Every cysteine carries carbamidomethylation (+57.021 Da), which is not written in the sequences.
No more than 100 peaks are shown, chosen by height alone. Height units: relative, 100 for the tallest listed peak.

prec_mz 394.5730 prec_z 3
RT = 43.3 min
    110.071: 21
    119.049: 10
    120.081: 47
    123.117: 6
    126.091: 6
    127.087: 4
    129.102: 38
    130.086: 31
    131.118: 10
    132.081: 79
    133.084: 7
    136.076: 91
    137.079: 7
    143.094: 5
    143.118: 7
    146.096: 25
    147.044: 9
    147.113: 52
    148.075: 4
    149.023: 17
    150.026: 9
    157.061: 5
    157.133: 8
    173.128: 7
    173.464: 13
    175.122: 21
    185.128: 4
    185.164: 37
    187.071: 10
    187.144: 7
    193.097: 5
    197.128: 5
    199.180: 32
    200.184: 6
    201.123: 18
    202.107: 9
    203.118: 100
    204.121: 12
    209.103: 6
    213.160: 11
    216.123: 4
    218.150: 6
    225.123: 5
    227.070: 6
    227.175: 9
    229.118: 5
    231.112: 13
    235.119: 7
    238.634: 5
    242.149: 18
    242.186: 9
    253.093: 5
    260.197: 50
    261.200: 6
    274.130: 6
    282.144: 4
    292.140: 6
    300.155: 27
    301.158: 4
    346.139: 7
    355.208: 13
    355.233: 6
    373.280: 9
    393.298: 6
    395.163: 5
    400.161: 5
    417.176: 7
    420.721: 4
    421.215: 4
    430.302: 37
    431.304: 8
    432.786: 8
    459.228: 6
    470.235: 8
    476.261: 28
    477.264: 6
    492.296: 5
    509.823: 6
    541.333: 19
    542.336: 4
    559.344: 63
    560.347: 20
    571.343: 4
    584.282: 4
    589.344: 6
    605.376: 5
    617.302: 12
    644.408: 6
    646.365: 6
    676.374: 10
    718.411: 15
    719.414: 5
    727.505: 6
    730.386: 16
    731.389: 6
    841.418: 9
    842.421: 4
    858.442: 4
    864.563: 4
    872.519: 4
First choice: YGPHIQLLLK
ID confidence: 85%
Not ruled out: YGPHIQLILK (prob. 10%)
Modifications: none | Chemical formula: C57H92N14O13 | Theoretical neutral mass: 1180.6968 Da | Matched intensity: 29% | Cleavages seen: 6 of 9
Fragment ions, assuming the first: 136.076 immonium Y, 147.113 y1, 260.197 y2, 129.102 y1-H2O, 130.086 y1-NH3, 476.261 internal PHIQ, 110.071 immonium H, 242.186 y2-H2O, 373.280 y3, 432.786 y7++, 187.144 y3++, 137.079 immonium Y isotope, 727.505 y6, 292.140 internal GPH, 589.344 internal PHIQL, 477.264 internal PHIQ isotope, 355.233 internal IQL, 261.200 y2 isotope, 509.823 y9++, 193.097 a2, 864.563 y7

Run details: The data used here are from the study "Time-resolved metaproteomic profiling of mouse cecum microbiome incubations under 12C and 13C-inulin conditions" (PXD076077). Protease for the digest: trypsin. Peptides were fragmented with HCD and the spectra were recorded on Orbitrap Fusion.